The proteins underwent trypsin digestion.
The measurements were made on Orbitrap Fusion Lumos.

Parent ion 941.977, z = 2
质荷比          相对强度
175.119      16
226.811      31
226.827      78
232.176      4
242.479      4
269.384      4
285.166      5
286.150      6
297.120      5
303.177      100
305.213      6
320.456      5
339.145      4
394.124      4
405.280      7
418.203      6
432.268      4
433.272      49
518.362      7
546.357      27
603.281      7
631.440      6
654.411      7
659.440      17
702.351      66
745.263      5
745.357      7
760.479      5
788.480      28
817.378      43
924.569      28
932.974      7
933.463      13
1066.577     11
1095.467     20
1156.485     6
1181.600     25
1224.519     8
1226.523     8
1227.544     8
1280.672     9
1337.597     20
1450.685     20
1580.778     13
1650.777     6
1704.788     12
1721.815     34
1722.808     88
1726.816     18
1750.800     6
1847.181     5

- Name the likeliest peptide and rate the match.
  [+304.2071]-QLLEYDDVANDQR
Chance of being right: 99%

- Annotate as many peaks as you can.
  - 175.119: y1
- 285.166: y2-18
- 286.150: y2-17
- 303.177: y2
- 305.213: tag ion
- 394.124: internal YDD
- 405.280: a1
- 418.203: y3
- 433.272: b1
- 518.362: a2
- 546.357: b2
- 603.281: y5
- 631.440: a3
- 659.440: b3
- 702.351: y6
- 788.480: b4
- 817.378: y7
- 932.974: precursor-18(2+)
- 933.463: precursor-17(2+)
- 1066.577: b6
- 1095.467: y9
- 1181.600: b7
- 1224.519: y10
- 1280.672: b8
- 1337.597: y11
- 1450.685: y12
- 1580.778: b11

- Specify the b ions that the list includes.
  b1, b2, b3, b4, b6, b7, b8 and b11.

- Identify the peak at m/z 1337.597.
  Assignment for m/z 1337.597: y11, i.e. the last 11 residues (LEYDDVANDQR), charge 1+.